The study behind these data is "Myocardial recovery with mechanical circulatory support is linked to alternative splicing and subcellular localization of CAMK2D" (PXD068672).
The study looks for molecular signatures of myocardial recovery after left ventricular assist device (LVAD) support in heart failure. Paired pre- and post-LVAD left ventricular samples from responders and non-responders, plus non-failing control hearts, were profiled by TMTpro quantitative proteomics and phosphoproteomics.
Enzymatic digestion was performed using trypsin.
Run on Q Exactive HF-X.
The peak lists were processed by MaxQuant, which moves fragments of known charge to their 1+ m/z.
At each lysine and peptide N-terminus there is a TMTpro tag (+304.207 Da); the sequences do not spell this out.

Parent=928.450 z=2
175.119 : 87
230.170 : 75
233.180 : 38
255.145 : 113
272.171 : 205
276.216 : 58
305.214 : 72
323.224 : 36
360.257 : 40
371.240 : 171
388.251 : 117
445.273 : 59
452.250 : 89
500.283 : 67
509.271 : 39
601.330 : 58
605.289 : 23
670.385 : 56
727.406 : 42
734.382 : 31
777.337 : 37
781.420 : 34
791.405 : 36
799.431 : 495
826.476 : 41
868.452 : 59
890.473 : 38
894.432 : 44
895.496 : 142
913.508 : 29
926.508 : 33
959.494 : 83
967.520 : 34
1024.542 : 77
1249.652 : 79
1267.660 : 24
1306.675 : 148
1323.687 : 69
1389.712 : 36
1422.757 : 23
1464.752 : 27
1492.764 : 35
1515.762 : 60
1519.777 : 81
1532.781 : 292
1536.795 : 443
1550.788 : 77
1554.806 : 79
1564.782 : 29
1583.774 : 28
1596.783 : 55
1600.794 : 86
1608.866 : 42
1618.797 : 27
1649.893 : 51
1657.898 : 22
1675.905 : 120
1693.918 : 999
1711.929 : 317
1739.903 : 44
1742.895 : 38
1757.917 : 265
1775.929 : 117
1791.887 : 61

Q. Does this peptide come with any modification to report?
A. Yes. Modification list: oxidation on M1 and phosphorylation on S7.

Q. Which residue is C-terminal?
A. Arginine (R)

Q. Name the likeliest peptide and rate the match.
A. M(+15.99)GPQGVS(+79.97)PTTEVPR (99%)

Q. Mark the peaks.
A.
mz,ion
799.431,y7
272.171,y2
371.240,y3
1306.675,y13-H3PO4
255.145,y2-NH3
452.250,b1
175.119,y1
959.494,b7-H3PO4
1249.652,y12-H3PO4
1024.542,y10-H3PO4
305.214,intact tag
500.283,y4
445.273,b2-CH4SO
868.452,y8-H3PO4
601.330,y5
670.385,b4-CH4SO
727.406,b5-CH4SO
826.476,b6-CH4SO
509.271,b2
890.473,b6
791.405,b5
967.520,y9-H3PO4
781.420,y7-H2O
734.382,b4

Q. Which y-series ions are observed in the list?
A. y1, y2, y3, y4, y5 and y7.

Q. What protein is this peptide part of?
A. Isoform 3 of Obscurin (OBSCN, Q5VST9-3), residues 6339 to 6352.

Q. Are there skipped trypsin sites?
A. It has none.